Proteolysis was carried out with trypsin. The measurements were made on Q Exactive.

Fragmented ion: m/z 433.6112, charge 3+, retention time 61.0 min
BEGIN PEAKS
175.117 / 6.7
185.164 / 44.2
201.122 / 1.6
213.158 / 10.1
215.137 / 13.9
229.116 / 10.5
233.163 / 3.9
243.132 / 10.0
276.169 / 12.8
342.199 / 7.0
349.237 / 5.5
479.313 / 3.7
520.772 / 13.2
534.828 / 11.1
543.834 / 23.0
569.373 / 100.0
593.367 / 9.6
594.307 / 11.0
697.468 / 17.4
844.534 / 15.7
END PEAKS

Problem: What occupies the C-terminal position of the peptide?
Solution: Arginine, i.e. R.

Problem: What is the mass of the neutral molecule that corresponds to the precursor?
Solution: 1297.812 Da, obtained as 3 × (m/z − 1.00728).

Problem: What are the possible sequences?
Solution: IVELFKPLIAR (prob. 0.99)

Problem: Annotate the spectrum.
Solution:
175.117: y1
185.164: a2
201.122: internal-VE-CO
213.158: b2
215.137: internal-EL-CO
229.116: internal-VE
243.132: internal-EL
276.169: internal-FK
342.199: b3
349.237: y6++
479.313: y8++
534.828: y9-H2O++
543.834: y9++
569.373: y5
593.367: y10++
697.468: y6
844.534: y7

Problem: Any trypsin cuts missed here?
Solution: None were missed.

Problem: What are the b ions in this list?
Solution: b2 and b3.

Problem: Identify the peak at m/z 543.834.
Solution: Peak at m/z 543.834, assigned y9++: the last 9 residues (ELFKPLIAR), charge 2+.